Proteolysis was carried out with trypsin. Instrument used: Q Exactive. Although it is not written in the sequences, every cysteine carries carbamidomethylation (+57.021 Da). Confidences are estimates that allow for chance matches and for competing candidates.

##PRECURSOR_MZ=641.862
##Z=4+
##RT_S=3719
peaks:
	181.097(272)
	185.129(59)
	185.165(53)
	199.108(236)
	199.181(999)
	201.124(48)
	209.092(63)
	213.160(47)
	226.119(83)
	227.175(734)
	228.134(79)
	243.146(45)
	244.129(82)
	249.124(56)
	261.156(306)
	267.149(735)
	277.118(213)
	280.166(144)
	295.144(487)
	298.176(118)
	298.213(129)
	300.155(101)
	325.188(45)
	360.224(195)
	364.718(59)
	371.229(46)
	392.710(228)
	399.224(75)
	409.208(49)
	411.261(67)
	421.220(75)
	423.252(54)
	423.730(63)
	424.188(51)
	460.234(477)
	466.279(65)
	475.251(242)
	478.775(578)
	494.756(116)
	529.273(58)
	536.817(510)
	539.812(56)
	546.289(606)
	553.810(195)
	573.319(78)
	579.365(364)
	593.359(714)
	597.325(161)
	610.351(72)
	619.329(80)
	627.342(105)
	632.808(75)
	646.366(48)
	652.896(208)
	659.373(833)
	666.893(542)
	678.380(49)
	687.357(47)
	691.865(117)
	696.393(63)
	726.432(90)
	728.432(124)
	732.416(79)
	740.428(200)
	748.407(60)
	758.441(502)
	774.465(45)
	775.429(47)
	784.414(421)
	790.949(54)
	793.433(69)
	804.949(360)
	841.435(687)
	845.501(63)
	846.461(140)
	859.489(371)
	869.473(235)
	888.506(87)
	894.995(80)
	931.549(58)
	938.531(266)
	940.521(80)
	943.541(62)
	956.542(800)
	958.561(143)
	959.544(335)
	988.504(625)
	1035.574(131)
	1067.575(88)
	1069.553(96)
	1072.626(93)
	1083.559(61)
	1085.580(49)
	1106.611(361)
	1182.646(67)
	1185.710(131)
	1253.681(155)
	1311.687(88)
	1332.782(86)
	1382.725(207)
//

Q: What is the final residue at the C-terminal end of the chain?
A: Lysine (K).

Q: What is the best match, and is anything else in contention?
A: ILAGGKPHALGGLFFEPTVLADVNK, 99%

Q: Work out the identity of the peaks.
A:
181.097,internal-PT-18
185.129,internal-LA
185.165,internal-VL-28
199.108,internal-PT
199.181,a2
201.124,internal-TV
213.160,internal-VL
227.175,b2
228.134,internal-LGG
243.146,y2-18
244.129,y2-17
249.124,internal-FE-28
261.156,y2
277.118,internal-FE
280.166,internal-PTV-18
298.176,internal-PTV
298.213,b3
300.155,internal-LAD
360.224,y3
399.224,internal-VLAD
411.261,internal-PTVL
423.252,b9(2+)
424.188,internal-FFE
475.251,y4
478.775,y9(2+)
536.817,b12(2+)
546.289,y5
593.359,b13(2+)
597.325,internal-PTVLAD
659.373,y6
666.893,b14(2+)
740.428,b15(2+)
758.441,y7
774.465,b8
804.949,b16(2+)
845.501,b9
859.489,y8
894.995,b18-18(2+)
938.531,y9-18
956.542,y9
1067.575,y10-18
1072.626,b12
1085.580,y10
1185.710,b13
1332.782,b14
Looks chimeric with: FFFGPNLPMGR [z=2] - b2 295.144, y4 460.234, y5 573.319, y6 687.357, y7 784.414, y8 841.435, y9 988.504